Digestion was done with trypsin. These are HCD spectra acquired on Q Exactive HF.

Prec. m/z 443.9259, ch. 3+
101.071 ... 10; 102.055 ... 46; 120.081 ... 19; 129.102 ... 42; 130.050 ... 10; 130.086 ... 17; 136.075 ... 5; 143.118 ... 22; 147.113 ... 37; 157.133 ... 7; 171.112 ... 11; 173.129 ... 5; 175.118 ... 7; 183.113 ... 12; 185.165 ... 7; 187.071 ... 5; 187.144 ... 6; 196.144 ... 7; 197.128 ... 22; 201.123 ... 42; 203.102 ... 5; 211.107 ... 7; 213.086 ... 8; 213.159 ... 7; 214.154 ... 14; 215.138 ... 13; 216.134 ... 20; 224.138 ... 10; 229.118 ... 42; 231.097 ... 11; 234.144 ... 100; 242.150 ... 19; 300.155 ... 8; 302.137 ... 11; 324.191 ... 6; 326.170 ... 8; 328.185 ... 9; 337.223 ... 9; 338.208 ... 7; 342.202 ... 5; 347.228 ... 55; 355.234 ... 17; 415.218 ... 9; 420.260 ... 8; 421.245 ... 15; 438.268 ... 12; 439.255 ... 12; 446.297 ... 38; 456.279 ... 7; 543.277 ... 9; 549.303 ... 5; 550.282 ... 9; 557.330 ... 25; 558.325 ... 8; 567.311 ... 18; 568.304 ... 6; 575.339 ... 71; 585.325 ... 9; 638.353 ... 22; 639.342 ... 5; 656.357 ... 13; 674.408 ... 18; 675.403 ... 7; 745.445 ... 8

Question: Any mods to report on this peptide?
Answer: Modifications to report: none.

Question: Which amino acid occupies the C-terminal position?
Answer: Residue: lysine (K).

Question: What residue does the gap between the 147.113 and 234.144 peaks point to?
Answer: The gap amounts to 87.031; the matching residue is serine (S) at residue mass 87.032.

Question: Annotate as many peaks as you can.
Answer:
mz,ion
101.071,a1
102.055,imm(E)
129.102,y1-H2O
130.086,y1-NH3
143.118,AV-CO internal
147.113,y1
171.112,AV internal
173.129,LS-CO internal
183.113,LS-H2O internal
185.165,VL-CO internal
201.123,LS internal
203.102,TE-CO internal
211.107,VE-H2O internal
213.086,TE-H2O internal
213.159,VL internal
214.154,a2
215.138,y4-NH3 2+
216.134,y2-H2O
224.138,b2-H2O
229.118,VE internal
231.097,TE internal
234.144,y2
242.150,b2
300.155,EAV internal
302.137,TEA internal
324.191,EVL-H2O internal
328.185,VEV internal
337.223,b3-H2O
338.208,b3-NH3
342.202,EVL internal
347.228,y3
355.234,b3
415.218,LTEA internal
438.268,b4-H2O
439.255,b4-NH3
446.297,y4
456.279,b4
557.330,y5-H2O
567.311,b5-H2O
575.339,y5
585.325,b5
638.353,b6-H2O
656.357,b6
674.408,y6
745.445,y7

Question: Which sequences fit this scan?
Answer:
* QLLTEAVEVLSK (0.99)